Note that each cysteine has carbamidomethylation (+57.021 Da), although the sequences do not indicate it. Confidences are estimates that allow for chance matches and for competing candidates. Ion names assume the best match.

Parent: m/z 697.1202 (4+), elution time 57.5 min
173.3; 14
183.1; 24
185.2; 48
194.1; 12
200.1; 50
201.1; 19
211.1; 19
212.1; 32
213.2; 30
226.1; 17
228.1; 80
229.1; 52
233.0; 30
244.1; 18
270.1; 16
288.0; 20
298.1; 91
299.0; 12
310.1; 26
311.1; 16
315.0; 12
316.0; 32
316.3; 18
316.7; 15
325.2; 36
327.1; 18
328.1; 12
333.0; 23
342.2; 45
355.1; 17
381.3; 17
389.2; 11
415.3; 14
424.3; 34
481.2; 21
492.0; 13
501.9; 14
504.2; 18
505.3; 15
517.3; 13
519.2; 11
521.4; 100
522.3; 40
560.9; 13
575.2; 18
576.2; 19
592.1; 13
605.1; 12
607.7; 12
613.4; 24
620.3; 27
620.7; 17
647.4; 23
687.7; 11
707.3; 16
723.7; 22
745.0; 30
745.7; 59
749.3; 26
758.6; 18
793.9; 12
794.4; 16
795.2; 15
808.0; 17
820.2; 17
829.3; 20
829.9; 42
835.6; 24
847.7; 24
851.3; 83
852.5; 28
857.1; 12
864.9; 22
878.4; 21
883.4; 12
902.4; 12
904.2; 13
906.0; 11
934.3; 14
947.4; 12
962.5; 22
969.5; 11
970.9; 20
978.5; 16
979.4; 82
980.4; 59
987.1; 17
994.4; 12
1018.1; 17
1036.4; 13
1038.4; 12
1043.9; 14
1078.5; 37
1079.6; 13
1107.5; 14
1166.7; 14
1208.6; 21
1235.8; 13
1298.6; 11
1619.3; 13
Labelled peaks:
  200.1 a2
  211.1 b2-17
  228.1 b2
  310.1 y2
  325.2 b3-17
  342.2 b3
  424.3 y3
  504.2 y4-17
  519.2 y8^2+
  521.4 y4
  522.3 y4 M+1
  620.3 y5
  749.3 y6
  829.9 y13^2+
  864.9 y14^2+
Sequence: LNNLVLFDKATYDKLCKEVPNYK
Match confidence: near certain
Other possibilities: none found
Modified residues: only the fixed ones; Error: -0.1 ppm; From protein: Small ribosomal subunit protein eS25 (RPS25, P62851); Neutral mass: 2784.452 Da; Order not shown by the fragments: L1-N2, L4-K9, T11-L15, C16-K17, Y22-K23

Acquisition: Source organism: Homo sapiens. Proteins were subjected to digestion with trypsin. Acquisition details: instrument Orbitrap Fusion Lumos, fragmentation HCD. Fragments were measured at unit resolution, so match them within 0.5 m/z.